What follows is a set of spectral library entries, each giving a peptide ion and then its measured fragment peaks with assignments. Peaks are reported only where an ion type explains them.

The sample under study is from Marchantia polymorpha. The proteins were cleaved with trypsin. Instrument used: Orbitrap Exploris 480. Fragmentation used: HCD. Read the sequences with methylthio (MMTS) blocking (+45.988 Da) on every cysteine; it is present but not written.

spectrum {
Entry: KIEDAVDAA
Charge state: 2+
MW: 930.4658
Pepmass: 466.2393
m/z (Th) & INTENSITY & annotation \\
159.08 & 52 & internal-DA-CO \\
161.09 & 55 & y2 \\
187.07 & 45 & internal-DA \\
214.19 & 7 & a2 \\
215.10 & 10 & internal-VD \\
242.19 & 6 & b2 \\
258.11 & 6 & y3-H2O \\
286.14 & 8 & internal-DAV \\
316.11 & 15 & internal-EDA \\
371.23 & 19 & b3 \\
415.18 & 8 & internal-EDAV \\
429.20 & 6 & internal-IEDA \\
468.24 & 8 & b4-H2O \\
486.25 & 20 & b4 \\
529.30 & 13 & a5 \\
539.28 & 8 & b5-H2O \\
557.29 & 71 & b5 \\
628.36 & 18 & a6 \\
656.36 & 36 & b6 \\
771.39 & 100 & b7 \\
}
Estimated confidence: secure

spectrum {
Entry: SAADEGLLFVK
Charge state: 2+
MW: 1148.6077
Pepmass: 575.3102
m/z (Th) & INTENSITY & annotation \\
120.08 & 8 & imm(F) \\
129.10 & 9 & y1-H2O \\
131.08 & 100 & a2 \\
147.11 & 18 & y1 \\
159.08 & 88 & b2 \\
230.11 & 10 & b3 \\
246.18 & 11 & y2 \\
393.25 & 19 & y3 \\
506.33 & 13 & y4 \\
676.44 & 24 & y6 \\
805.48 & 22 & y7 \\
920.51 & 25 & y8 \\
991.54 & 28 & y9 \\
}
Estimated confidence: secure